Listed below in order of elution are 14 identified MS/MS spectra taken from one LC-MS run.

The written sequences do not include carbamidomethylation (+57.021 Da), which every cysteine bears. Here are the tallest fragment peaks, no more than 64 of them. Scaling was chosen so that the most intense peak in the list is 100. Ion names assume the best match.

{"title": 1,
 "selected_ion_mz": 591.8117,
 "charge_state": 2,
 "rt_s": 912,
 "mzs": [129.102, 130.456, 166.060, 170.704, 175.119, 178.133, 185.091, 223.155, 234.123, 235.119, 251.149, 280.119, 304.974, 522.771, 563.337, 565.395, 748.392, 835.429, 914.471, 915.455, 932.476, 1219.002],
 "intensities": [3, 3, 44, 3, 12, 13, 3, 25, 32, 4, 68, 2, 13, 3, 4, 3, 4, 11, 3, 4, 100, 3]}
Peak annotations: y1+ +R at 175.119 | y7+ at 748.392 | y8+ +S at 835.429 | y9+ +P at 932.476 | b2+ +LH at 251.149 | y9-H2O+ at 914.471 | y9-NH3+ at 915.455 | a2+ at 223.155 | internal PS at 185.091 | internal HP at 235.119
Leading candidate: LHPSATSSQVR (90%)
Molecular formula: C49H83N17O17
Calculated mass: 1181.6153 Da
Protein match: RAD51-associated protein 1 (Rad51ap1, Q8C551)
Residues: 327-337

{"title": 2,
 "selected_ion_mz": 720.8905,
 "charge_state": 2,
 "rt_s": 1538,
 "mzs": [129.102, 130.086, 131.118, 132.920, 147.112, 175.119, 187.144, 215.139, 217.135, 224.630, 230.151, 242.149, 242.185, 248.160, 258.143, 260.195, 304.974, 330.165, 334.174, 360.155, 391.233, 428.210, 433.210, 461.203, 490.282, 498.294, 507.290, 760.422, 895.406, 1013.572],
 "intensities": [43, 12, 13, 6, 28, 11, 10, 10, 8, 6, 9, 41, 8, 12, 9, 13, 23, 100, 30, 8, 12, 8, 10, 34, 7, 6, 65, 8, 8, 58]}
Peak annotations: y1+ +K at 147.112 | y2+ +T at 248.160 | y8+ at 760.422 | y10+ +PR at 1013.572 | y10++ at 507.290 | b2+ +LQ at 242.149 | b4+ +AD at 428.210 | y1-H2O+ at 129.102 | y1-NH3+ at 130.086 | y2-H2O+ at 230.151 | internal TL-CO at 187.144 | internal TL at 215.139 | internal LSG at 258.143
Leading candidate: LQADPRPGTLSGTK (90%)
Molecular formula: C61H105N19O21
Calculated mass: 1439.7732 Da
Protein match: Octanoyl-[acyl-carrier-protein]:protein N-octanoyltransferase LIPT2, mitochondrial (Lipt2, Q9D009)
Residues: 30-43

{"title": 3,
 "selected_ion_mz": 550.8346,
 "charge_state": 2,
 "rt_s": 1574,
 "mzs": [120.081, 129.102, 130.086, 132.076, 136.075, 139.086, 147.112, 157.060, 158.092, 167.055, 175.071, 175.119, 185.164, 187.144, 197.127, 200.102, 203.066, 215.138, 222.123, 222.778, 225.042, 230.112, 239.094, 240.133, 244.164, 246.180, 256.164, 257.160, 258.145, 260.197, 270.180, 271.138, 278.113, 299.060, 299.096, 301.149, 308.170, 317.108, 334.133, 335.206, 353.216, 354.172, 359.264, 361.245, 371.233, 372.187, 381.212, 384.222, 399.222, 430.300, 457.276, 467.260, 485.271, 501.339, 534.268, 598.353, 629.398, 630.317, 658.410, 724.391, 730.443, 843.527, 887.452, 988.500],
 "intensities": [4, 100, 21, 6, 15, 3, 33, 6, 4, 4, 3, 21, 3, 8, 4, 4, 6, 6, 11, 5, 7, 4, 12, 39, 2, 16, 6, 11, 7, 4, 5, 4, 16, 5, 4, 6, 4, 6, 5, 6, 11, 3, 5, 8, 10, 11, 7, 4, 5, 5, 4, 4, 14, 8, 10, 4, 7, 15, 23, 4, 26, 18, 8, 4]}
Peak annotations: y1+ +K at 147.112 | y2+ +V at 246.180 | y3+ +I at 359.264 | y4+ +A at 430.300 | y5+ +A at 501.339 | y6+ +Q at 629.398 | y7+ +T at 730.443 | y8+ +L at 843.527 | b2+ +EK at 258.145 | b3+ +L at 371.233 | y1-H2O+ at 129.102 | y1-NH3+ at 130.086 | b2-H2O+ at 240.133 | b3-H2O+ at 353.216 | b7-H2O+ at 724.391 | internal AAI at 256.164 | internal QAA at 271.138 | internal TQA at 301.149 | internal TQAA at 372.187 | internal QAAI at 384.222
Leading candidate: EKLTQAAIVK (99%)
Molecular formula: C49H89N13O15
Calculated mass: 1099.6601 Da
Protein match: Peptidyl-prolyl cis-trans isomerase FKBP5 (Fkbp5, Q64378)
Residues: 263-272

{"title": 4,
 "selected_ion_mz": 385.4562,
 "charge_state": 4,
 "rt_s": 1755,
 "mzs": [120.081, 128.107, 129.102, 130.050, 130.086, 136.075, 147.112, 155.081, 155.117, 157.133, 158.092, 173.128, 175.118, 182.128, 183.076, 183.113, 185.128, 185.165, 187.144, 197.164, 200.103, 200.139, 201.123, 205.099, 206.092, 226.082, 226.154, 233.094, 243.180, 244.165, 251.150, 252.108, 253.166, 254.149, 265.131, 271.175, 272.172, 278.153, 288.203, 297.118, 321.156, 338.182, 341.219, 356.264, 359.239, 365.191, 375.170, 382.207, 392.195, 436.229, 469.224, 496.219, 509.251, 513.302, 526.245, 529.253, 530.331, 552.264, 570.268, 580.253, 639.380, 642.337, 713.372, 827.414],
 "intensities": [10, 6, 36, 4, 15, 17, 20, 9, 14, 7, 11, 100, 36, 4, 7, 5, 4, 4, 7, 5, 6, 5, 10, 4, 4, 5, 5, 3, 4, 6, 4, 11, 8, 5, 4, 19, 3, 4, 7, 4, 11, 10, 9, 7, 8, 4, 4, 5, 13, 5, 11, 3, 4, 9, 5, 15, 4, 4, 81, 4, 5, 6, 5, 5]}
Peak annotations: y1+ +K at 147.112 | y2+ +M at 278.153 | y3+ +N at 392.195 | y4+ +H at 529.253 | y4++ at 265.131 | y5+ +L at 642.337 | y6+ +A at 713.372 | y7+ +N at 827.414 | b2+ +KA at 200.139 | b3+ +A at 271.175 | b5+ +LE at 513.302 | y1-H2O+ at 129.102 | y1-NH3+ at 130.086 | y3-NH3+ at 375.170 | b2-H2O+ at 182.128 | b2-NH3+ at 183.113 | b3-H2O+ at 253.166 | b3-NH3+ at 254.149 | a3+ at 243.180 | internal LHN at 365.191 | internal NALH at 436.229
Leading candidate: KAALEAQNALHNMK (99%)
Molecular formula: C65H111N21O20S
Calculated mass: 1537.8035 Da
Protein match: CUGBP Elav-like family member 1 (Celf1, P28659)
Residues: 70-83

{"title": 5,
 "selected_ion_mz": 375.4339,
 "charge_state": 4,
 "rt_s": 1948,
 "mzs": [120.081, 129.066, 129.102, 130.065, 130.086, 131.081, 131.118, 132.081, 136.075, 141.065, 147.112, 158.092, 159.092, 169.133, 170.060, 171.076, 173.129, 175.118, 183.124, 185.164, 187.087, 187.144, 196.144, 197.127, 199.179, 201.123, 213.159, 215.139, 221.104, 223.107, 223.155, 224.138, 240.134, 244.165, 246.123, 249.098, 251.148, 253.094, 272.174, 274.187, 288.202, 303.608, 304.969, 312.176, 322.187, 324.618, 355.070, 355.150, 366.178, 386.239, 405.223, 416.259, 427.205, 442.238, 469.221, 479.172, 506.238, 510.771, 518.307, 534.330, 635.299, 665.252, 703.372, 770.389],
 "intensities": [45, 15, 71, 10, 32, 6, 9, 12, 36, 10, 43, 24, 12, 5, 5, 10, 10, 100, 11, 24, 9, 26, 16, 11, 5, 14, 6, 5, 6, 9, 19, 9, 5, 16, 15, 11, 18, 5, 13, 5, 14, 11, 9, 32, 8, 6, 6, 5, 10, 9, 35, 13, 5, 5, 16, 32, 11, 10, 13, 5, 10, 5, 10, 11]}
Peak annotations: y1+ +R at 175.118 | y2+ +F at 322.187 | y3+ +M(+15.99) at 469.221 | y1-NH3+ at 158.092 | y3-CH4SO+ at 405.223 | y4-CH4SO+ at 518.307 | imm. F at 120.081
Leading candidate: TNAQHLDHIM(+15.99)FR (90%)
Molecular formula: C64H99N21O19S
Calculated mass: 1497.7147 Da
Protein match: Phosphoacetylglucosamine mutase (Pgm3, Q9CYR6)
Residues: 30-41

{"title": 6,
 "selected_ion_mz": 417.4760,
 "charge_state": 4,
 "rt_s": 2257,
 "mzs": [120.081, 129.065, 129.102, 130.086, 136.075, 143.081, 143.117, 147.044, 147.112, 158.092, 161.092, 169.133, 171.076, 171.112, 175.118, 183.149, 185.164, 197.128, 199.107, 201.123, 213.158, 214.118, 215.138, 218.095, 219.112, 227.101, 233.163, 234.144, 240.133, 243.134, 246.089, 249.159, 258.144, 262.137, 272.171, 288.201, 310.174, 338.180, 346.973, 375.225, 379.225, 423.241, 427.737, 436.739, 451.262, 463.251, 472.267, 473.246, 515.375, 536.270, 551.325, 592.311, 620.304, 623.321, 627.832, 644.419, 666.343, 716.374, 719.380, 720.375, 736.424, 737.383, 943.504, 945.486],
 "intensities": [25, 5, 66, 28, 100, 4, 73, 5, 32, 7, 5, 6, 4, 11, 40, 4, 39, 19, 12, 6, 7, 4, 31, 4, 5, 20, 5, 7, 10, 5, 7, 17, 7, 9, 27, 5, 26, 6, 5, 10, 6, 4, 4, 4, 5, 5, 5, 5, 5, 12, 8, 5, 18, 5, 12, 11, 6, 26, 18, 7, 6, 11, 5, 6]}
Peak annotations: y1+ +K at 147.112 | y2+ +Y at 310.174 | y4+ +PE at 536.270 | y10++ at 592.311 | y11++ +A at 627.832 | b2+ +GI at 171.112 | y1-H2O+ at 129.102 | y1-NH3+ at 130.086 | a2+ at 143.117 | imm. Y at 136.075
Leading candidate: GIELAVRPHSAPEYK (90%)
Molecular formula: C75H119N21O22
Calculated mass: 1665.8839 Da
Protein match: Zinc phosphodiesterase ELAC protein 2 (Elac2, Q80Y81)
Residues: 152-166

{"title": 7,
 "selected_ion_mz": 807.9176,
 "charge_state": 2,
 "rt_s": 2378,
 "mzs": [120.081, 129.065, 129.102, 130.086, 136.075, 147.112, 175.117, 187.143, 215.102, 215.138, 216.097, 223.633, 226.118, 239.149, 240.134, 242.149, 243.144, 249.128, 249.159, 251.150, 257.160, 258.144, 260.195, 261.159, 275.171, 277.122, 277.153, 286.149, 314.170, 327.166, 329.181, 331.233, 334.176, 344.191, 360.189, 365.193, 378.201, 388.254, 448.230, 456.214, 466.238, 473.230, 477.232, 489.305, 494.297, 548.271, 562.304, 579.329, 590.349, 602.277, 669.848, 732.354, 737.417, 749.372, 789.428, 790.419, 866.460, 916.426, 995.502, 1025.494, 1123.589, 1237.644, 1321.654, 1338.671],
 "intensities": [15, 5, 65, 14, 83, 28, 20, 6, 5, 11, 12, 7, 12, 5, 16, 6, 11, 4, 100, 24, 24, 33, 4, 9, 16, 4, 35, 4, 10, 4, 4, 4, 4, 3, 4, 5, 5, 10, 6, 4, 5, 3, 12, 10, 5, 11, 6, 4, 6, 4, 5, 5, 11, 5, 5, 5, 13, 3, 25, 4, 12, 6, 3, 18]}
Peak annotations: y1+ +K at 147.112 | y2+ +Q at 275.171 | y3+ +L at 388.254 | y4+ +T at 489.305 | y5+ +T at 590.349 | y6+ +F at 737.417 | y7+ +E at 866.460 | y8+ +E at 995.502 | y9+ +K at 1123.589 | y9++ at 562.304 | y10+ +N at 1237.644 | y11++ +T at 669.848 | b2+ +YI at 277.153 | b3+ +T at 378.201 | b6+ +NKE at 749.372 | b8+ +EF at 1025.494 | y1-H2O+ at 129.102 | y1-NH3+ at 130.086 | y2-H2O+ at 257.160 | y2-NH3+ at 258.144 | y11-NH3+ at 1321.654 | b3-H2O+ at 360.189 | b6-NH3+ at 732.354 | a2+ at 249.159 | internal IT-CO at 187.143 | internal IT at 215.138 | internal TN at 216.097 | internal LQ at 242.149 | internal NK at 243.144 | internal ITN at 329.181 | internal TNK at 344.191 | imm. F at 120.081 | imm. Y at 136.075
Leading candidate: YITNKEEFTTLQK (99%)
Molecular formula: C73H115N17O24
Calculated mass: 1613.8301 Da
Protein match: Pleckstrin homology domain-containing family A member 8 (Plekha8, Q80W71)
Residues: 372-384

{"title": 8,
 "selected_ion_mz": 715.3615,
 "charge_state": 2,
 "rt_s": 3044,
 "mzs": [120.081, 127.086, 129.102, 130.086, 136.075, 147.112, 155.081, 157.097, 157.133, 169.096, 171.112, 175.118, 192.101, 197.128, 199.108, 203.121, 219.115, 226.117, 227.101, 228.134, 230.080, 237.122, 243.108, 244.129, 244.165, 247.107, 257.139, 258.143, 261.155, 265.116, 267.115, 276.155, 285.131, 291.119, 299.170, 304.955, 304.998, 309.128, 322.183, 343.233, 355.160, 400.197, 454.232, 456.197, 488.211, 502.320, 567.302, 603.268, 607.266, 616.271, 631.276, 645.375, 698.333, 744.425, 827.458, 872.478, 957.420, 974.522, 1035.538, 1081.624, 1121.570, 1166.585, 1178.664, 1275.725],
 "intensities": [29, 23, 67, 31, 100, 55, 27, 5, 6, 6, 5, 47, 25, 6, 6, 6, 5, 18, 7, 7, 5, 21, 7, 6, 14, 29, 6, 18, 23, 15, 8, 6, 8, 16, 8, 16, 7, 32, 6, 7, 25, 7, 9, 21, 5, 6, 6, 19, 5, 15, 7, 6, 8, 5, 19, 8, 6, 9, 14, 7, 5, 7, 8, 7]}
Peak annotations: y1+ +K at 147.112 | y2+ +N at 261.155 | y7+ at 827.458 | y8+ +F at 974.522 | b3+ +NGH at 309.128 | b4+ +F at 456.197 | b5+ +F at 603.268 | b8+ +PEQ at 957.420 | y1-H2O+ at 129.102 | y1-NH3+ at 130.086 | y2-NH3+ at 244.129 | b3-H2O+ at 291.119 | internal PEQ at 355.160 | imm. F at 120.081
Leading candidate: NGHFFPEQVLNK (99%)
Molecular formula: C66H96N18O18
Calculated mass: 1428.7150 Da
Protein match: Phosphoinositide 3-kinase regulatory subunit 4 (Pik3r4, Q8VD65)
Residues: 269-280
Likely co-fragmented peptide: YTMYQNQLLEK, charge 2, m/z 715.85; its peaks: b2+ at 265.116 | y2+ at 276.155 | y4+ at 502.320 | y6+ at 744.425 | y7+ at 872.478 | y8+ at 1035.538 | y9+ at 1166.585

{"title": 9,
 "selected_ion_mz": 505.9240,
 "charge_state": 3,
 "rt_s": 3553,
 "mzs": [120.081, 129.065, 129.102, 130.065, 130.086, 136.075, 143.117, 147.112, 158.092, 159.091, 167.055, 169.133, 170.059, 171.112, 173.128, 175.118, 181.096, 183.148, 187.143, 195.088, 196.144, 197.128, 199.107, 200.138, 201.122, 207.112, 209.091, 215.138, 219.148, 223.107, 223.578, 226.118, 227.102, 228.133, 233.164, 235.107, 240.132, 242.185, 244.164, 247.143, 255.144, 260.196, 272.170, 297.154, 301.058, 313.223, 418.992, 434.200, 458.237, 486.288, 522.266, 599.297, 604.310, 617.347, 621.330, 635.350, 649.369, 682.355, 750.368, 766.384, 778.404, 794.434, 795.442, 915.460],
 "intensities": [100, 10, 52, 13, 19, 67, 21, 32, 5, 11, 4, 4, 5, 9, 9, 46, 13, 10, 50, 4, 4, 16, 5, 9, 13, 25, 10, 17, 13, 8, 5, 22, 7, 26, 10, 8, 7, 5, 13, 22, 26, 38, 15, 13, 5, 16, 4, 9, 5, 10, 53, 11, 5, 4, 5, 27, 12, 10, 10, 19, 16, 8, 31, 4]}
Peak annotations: y1+ +R at 175.118 | y2+ +P at 272.170 | y4+ +SY at 522.266 | y5+ +L at 635.350 | y6+ +M at 766.384 | b2+ +EP at 227.102 | b7+ at 750.368 | y1-NH3+ at 158.092 | y2-NH3+ at 255.144 | b2-H2O+ at 209.091 | b4-H2O+ at 434.200 | b6-H2O+ at 604.310 | a2+ at 199.107 | internal PQA at 297.154 | internal PPQAVQ at 621.330 | imm. Y at 136.075
Leading candidate: EPPQAVQMLSYPR (99%)
Molecular formula: C67H106N18O20S
Calculated mass: 1514.7551 Da
Protein match: Predicted gene, 61610 (Gm61610, A0ABA7IXF1)
Residues: 218-230

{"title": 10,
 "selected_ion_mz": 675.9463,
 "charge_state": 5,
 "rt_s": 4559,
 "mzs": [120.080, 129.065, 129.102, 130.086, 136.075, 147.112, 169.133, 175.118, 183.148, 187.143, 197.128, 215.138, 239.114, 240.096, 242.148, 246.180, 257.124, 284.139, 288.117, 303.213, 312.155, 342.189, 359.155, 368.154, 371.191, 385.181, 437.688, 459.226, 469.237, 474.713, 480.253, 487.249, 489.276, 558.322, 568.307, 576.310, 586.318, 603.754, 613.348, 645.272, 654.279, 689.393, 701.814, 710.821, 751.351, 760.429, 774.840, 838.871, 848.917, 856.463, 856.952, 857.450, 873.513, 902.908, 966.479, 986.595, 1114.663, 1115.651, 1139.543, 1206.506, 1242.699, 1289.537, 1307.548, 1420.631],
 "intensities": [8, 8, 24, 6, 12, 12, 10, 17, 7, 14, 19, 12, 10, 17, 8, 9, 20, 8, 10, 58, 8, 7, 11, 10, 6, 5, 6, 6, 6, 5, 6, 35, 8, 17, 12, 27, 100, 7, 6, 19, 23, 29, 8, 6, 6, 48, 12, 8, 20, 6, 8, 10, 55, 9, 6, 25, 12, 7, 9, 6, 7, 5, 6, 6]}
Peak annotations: y1+ +R at 175.118 | y2+ +K at 303.213 | y4+ +AD at 489.276 | y5+ +S at 576.310 | y6+ +L at 689.393 | y7+ +A at 760.429 | y8+ +L at 873.513 | y9+ +I at 986.595 | y10+ +Q at 1114.663 | b5+ at 487.249 | b6+ +V at 586.318 | b7++ +P at 342.189 | y11-NH3++ at 613.348 | b5-H2O+ at 469.237 | b6-H2O+ at 568.307 | a6+ at 558.322 | internal VP-CO at 169.133 | internal TI-CO at 187.143 | internal VP at 197.128 | internal TI at 215.138 | internal IQ at 242.148 | internal QQ at 257.124 | internal PW at 284.139 | internal SEA at 288.117 | internal SEAA at 359.155 | internal EAAV at 371.191 | internal QQQ at 385.181
Leading candidate: KSEAAVPPWVESHDEETIQQQILALSADKR (90%)
Molecular formula: C147H235N41O50
Calculated mass: 3374.7106 Da
Protein match: Synapse-associated protein 1 (Syap1, Q9D5V6)
Residues: 133-162

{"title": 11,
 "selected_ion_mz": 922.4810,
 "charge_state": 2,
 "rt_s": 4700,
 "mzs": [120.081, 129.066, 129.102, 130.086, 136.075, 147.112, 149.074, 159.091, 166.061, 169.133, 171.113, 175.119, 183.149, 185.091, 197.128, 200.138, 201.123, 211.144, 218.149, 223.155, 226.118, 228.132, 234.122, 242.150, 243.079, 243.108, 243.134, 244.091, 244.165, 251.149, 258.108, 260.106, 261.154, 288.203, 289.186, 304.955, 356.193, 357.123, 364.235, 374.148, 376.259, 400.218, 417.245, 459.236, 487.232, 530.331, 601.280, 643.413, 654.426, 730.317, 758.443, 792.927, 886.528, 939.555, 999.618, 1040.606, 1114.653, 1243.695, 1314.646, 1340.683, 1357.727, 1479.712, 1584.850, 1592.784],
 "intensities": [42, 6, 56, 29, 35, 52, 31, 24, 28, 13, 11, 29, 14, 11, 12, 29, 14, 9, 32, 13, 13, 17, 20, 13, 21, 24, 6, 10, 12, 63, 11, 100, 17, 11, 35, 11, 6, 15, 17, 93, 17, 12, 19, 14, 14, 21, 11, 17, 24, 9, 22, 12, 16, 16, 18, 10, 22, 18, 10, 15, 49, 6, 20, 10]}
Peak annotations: y1+ +K at 147.112 | y2+ +A at 218.149 | y3+ +A at 289.186 | y4+ +Q at 417.245 | y5+ +L at 530.331 | y6+ +I at 643.413 | y7+ +D at 758.443 | y8+ +K at 886.528 | y9+ +L at 999.618 | y10+ +D at 1114.653 | y11+ +E at 1243.695 | y12+ +N at 1357.727 | y14+ +NI at 1584.850 | y14++ at 792.927 | b2+ +MQ at 260.106 | b3+ +N at 374.148 | b4+ +I at 487.232 | b5+ +N at 601.280 | b6+ +E at 730.317 | b11+ at 1314.646 | y1-H2O+ at 129.102 | y1-NH3+ at 130.086 | y2-H2O+ at 200.138 | y2-NH3+ at 201.123 | y4-NH3+ at 400.218 | b2-NH3+ at 243.079 | b3-NH3+ at 357.123 | a4+ at 459.236 | internal NI at 228.132 | internal LQ at 242.150 | internal QN at 243.108 | internal NE at 244.091 | internal QNI at 356.193
Leading candidate: MQNINEDLKDILQAAK (99%)
Molecular formula: C78H134N22O27S
Calculated mass: 1842.9509 Da
Protein match: Activating signal cointegrator 1 complex subunit 3 (Ascc3, E9PZJ8)
Residues: 63-78

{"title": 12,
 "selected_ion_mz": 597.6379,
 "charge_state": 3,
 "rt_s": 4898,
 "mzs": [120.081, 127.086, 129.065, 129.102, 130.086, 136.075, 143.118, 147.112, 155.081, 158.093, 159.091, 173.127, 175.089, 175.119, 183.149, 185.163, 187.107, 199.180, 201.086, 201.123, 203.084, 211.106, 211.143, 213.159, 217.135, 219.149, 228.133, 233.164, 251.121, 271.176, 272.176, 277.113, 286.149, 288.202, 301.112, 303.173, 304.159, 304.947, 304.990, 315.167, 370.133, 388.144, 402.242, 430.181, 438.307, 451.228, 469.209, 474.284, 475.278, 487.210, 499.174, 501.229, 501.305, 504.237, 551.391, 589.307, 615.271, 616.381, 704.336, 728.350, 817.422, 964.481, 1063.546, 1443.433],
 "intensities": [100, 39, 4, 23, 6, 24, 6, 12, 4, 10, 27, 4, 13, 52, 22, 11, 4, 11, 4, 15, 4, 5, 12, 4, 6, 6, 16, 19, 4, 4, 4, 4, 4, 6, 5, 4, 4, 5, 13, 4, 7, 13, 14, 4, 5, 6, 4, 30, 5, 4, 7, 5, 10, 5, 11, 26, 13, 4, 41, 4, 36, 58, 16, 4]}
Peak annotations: y1+ +R at 175.119 | y2+ +I at 288.202 | y3+ +W at 474.284 | y4+ +D at 589.307 | y5+ +D at 704.336 | y6+ +I at 817.422 | y7+ +F at 964.481 | y8+ +V at 1063.546 | b2+ +VQ at 228.133 | b3+ +S at 315.167 | b5+ +DG at 487.210 | b6+ +Q at 615.271 | b7+ +I at 728.350 | y1-NH3+ at 158.093 | y2-NH3+ at 271.176 | y4-H2O++ at 286.149 | b2-NH3+ at 211.106 | b5-H2O+ at 469.209 | internal IV-CO at 185.163 | internal IV at 213.159 | internal DGQ at 301.112 | internal QSDG at 388.144 | imm. F at 120.081 | imm. W at 159.091
Leading candidate: VQSDGQIVFIDDWIR (99%)
Molecular formula: C81H123N21O25
Calculated mass: 1789.8999 Da
Protein match: ATP-dependent RNA helicase A (Dhx9, O70133)
Residues: 1077-1091

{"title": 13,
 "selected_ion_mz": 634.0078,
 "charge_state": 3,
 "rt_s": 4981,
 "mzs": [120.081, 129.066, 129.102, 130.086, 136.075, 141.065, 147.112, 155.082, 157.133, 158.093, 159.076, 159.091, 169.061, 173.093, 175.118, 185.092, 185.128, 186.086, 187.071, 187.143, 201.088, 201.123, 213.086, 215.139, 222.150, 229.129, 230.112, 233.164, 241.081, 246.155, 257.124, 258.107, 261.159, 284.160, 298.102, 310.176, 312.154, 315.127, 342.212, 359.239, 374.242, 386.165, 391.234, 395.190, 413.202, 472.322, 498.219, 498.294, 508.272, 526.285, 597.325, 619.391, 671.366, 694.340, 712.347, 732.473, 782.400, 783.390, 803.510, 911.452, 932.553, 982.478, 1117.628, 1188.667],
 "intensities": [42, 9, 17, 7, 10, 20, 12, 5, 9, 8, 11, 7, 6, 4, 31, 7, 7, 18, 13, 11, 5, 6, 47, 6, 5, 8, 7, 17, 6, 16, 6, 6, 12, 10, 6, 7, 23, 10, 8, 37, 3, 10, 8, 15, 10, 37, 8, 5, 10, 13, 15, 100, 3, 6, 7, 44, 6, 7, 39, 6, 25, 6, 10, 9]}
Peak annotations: y1+ +R at 175.118 | y2+ +A at 246.155 | y3+ +L at 359.239 | y4+ +I at 472.322 | y5+ +F at 619.391 | y6+ +I at 732.473 | y7+ +A at 803.510 | y8+ +E at 932.553 | y10+ +GQ at 1117.628 | y11+ +A at 1188.667 | b2+ +AD at 187.071 | b5+ +PDV at 498.219 | b7+ +TL at 712.347 | b8+ +A at 783.390 | y1-NH3+ at 158.093 | y2-NH3+ at 229.129 | y3-NH3+ at 342.212 | b2-H2O+ at 169.061 | b7-H2O+ at 694.340 | a2+ at 159.076 | internal AG at 129.066 | internal LA-CO at 157.133 | internal EA-CO at 173.093 | internal DP-CO at 185.092 | internal LA at 185.128 | internal GQ at 186.086 | internal TL-CO at 187.143 | internal EA at 201.088 | internal VT at 201.123 | internal DP at 213.086 | internal TL at 215.139 | internal QE-CO at 230.112 | internal IF-CO at 233.164 | internal AGQ at 257.124 | internal QE at 258.107 | internal IF at 261.159 | internal PDV at 312.154 | internal GQE at 315.127 | internal IFI at 374.242 | internal AGQE at 386.165 | internal PDVT at 413.202 | internal PDVTL at 526.285 | internal PDVTLA at 597.325 | imm. F at 120.081
Leading candidate: ADPDVTLAGQEAIFILAR (99%)
Molecular formula: C85H138N22O27
Calculated mass: 1899.0102 Da
Protein match: DNA polymerase epsilon subunit 4 (Pole4, Q9CQ36)
Residues: 53-70

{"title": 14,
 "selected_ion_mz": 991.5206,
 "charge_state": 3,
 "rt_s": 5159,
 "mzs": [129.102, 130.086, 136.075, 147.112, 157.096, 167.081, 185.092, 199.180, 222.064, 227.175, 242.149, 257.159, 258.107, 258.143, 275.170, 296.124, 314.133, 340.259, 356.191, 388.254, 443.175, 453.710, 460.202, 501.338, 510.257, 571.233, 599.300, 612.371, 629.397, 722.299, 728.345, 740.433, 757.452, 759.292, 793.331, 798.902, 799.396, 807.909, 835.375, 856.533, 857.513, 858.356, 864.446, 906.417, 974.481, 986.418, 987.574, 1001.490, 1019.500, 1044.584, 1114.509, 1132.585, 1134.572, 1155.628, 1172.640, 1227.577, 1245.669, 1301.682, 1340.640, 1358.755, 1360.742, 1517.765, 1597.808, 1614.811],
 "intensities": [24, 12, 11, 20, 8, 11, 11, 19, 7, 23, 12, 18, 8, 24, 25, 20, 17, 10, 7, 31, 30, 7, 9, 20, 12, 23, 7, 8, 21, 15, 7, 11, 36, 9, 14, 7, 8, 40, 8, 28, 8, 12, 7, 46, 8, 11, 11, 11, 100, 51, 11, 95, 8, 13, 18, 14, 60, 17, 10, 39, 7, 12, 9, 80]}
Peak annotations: y1+ +K at 147.112 | y2+ +Q at 275.170 | y3+ +L at 388.254 | y4+ +L at 501.338 | y5+ +Q at 629.397 | y6+ +Q at 757.452 | y9+ +GMV at 1044.584 | y10+ +Q at 1172.640 | y11+ +E at 1301.682 | y13+ +SE at 1517.765 | y14+ +P at 1614.811 | y14++ at 807.909 | y15++ +L at 864.446 | b6+ at 722.299 | b7+ +A at 793.331 | b8+ +L at 906.417 | b8++ at 453.710 | b9+ +L at 1019.500 | b9++ at 510.257 | b10+ +I at 1132.585 | b11+ +L at 1245.669 | b12+ +L at 1358.755 | y1-H2O+ at 129.102 | y1-NH3+ at 130.086 | y2-H2O+ at 257.159 | y2-NH3+ at 258.143 | y5-NH3+ at 612.371 | y6-NH3+ at 740.433 | y10-NH3+ at 1155.628 | y14-H2O++ at 798.902 | y14-NH3++ at 799.396 | b9-H2O+ at 1001.490 | internal PS-CO at 157.096 | internal PS-H2O at 167.081 | internal PS at 185.092 | internal LL-CO at 199.180 | internal LL at 227.175 | internal QL at 242.149 | internal EQ at 258.107 | internal PSE-H2O at 296.124 | internal PSE at 314.133 | internal LLI at 340.259 | internal VQQ at 356.191 | internal PSEE at 443.175 | internal PSEEQ at 571.233 | imm. Y at 136.075
Leading candidate: YKEDGEALLILLPSEEQGMVQQLLQK (99%)
Molecular formula: C132H218N32O43S
Calculated mass: 2971.5576 Da
Protein match: Probable ATP-dependent RNA helicase DDX10 (Ddx10, Q80Y44)
Residues: 409-434

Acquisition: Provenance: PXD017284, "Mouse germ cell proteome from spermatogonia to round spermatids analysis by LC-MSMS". The sample was obtained from Mus musculus. Sample conditions: material: male germ cells; fraction: fraction 3. Digestion protease: trypsin. Fragmentation was carried out by HCD, with Q Exactive HF as the instrument.